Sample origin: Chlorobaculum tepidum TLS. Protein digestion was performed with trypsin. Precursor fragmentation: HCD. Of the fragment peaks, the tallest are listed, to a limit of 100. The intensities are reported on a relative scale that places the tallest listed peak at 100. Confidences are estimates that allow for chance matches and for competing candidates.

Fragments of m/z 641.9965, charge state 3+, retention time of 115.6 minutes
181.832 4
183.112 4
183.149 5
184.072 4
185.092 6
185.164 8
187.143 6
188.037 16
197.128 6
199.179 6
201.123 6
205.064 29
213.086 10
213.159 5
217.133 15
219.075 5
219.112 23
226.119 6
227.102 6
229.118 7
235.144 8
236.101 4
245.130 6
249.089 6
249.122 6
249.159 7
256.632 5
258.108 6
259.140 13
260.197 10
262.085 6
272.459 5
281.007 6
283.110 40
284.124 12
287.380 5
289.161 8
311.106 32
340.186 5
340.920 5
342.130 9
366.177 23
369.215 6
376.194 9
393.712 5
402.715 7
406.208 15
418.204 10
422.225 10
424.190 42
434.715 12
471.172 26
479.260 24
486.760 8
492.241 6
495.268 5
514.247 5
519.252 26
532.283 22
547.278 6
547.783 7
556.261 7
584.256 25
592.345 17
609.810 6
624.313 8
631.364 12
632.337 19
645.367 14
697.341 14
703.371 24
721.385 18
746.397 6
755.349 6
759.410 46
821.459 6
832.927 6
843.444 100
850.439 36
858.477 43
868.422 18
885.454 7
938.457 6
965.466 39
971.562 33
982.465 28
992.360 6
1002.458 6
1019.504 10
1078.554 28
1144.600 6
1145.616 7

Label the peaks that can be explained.
187.143 = y3²⁺ | 201.123 = a2 | 229.118 = b2 | 260.197 = y2 | 342.130 = int PDE | 366.177 = b3 | 422.225 = y7²⁺ | 434.715 = b7²⁺ | 471.172 = int PDEE | 479.260 = b4 | 584.256 = int PDEEI | 592.345 = b5 | 631.364 = y5 | 697.341 = int PDEEII | 703.371 = b6-H2O | 721.385 = b6 | 746.397 = y6 | 843.444 = y7 | 868.422 = b7 | 982.465 = b8

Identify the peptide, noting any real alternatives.
IDHIIEM[+15.9949]NVPDEEIIK 0.99
Further peaks fit a co-eluting peptide: M[+15.9949]YLVNLGVSGGR [z=2] - 289.161 = y3 | 311.106 = b2 | 376.194 = y4 | 424.190 = b3 | 532.283 = y6 | 645.367 = y7 | 759.410 = y8 | 858.477 = y9 | 971.562 = y10